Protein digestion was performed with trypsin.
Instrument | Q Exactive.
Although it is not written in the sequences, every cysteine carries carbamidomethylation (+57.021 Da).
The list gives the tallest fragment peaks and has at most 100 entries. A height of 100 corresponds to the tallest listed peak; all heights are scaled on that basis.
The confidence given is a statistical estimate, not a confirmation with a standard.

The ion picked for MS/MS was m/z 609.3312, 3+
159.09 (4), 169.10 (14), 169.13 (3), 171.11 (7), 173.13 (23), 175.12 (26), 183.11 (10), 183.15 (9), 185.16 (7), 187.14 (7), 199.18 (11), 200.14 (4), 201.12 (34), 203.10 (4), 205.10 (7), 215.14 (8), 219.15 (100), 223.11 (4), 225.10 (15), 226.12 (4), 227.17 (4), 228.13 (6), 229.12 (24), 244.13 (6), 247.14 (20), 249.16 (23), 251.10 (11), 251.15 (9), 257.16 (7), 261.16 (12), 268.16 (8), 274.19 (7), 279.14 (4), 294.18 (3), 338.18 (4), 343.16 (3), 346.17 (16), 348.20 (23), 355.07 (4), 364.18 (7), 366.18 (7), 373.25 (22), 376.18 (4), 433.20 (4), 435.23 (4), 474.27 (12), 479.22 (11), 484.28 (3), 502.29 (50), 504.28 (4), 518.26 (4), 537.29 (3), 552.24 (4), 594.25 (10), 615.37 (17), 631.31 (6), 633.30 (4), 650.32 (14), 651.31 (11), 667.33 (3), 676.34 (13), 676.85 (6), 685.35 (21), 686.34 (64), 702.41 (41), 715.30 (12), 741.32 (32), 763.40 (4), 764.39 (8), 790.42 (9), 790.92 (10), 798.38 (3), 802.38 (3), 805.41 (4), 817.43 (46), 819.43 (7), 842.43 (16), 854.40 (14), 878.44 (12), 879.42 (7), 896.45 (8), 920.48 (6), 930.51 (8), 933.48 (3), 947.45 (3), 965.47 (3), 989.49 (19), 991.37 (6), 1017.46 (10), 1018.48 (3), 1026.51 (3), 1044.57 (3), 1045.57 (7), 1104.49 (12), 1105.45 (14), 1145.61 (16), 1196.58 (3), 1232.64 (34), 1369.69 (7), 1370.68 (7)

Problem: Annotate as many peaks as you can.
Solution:
- 175.12: y(1)
- 274.19: y(2)
- 373.25: y(3)
- 502.29: y(4)
- 615.37: y(5)
- 702.41: y(6)
- 817.43: y(7)
- 930.51: y(8)
- 1044.57: y(9)
- 1145.61: y(10)
- 1232.64: y(11)
- 1369.69: y(12)
- 685.35: y(12) 2+
- 790.42: y(14) 2+
- 247.14: b(2)
- 896.45: b(8)
- 257.16: y(2)-NH3
- 484.28: y(4)-H2O
- 676.34: y(12)-H2O 2+
- 878.44: b(8)-H2O
- 879.42: b(8)-NH3
- 219.15: a(2)
- 338.18: LHS internal
- 343.16: NID internal
- 348.20: PLH internal
- 435.23: PLHS internal
- 650.32: PLHSTN internal
- 790.92: y(14) 2+ isotope

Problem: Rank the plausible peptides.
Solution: {"VFPLHSTNIDSIEVVR": "high"}